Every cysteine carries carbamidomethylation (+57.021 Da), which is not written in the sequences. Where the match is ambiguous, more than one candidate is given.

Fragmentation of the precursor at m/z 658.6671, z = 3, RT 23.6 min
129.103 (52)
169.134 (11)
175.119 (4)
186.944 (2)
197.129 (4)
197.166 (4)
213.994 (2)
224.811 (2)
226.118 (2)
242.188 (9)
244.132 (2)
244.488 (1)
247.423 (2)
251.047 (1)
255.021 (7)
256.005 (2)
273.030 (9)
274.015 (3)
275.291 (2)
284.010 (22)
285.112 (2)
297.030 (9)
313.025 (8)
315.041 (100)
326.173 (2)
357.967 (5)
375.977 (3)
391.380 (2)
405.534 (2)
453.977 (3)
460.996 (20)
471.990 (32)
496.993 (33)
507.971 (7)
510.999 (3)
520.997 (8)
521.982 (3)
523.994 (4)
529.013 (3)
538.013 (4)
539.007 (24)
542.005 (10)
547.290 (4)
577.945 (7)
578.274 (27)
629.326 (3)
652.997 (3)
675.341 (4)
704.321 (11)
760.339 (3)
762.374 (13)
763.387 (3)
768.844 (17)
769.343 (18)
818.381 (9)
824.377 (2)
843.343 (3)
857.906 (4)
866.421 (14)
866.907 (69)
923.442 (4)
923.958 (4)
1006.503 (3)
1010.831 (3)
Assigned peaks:
175.119 → y1+ +R
547.290 → y5+
675.341 → y6+ +Q
762.374 → y7+ +S
704.321 → y13++
768.844 → y14++ +E
818.381 → y15++ +V
866.907 → y16++ +P
578.274 → y16+++
923.442 → y17++ +L
242.188 → b2+ +KL
760.339 → y14-NH3++
857.906 → y16-H2O++
652.997 → precursor-NH3+++
326.173 → internal PVE
769.343 → y14++ iso1
Sequence: KLPVEGSEEDKSQTGVN[+0.9840]R
Assignment confidence: 95%
Modifications: deamidation on N17
Monoisotopic mass: 1972.9702 Da
Error: +4.7 ppm
Intensity explained: 31%
Bonds covered: 9 of 17
Protein match: Tryptophan 2,3-dioxygenase (TDO2, P48775)
Neutral mass: 1972.979 Da

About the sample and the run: organism=Homo sapiens. Proteolytic enzyme: trypsin. Which fragmentation method? HCD.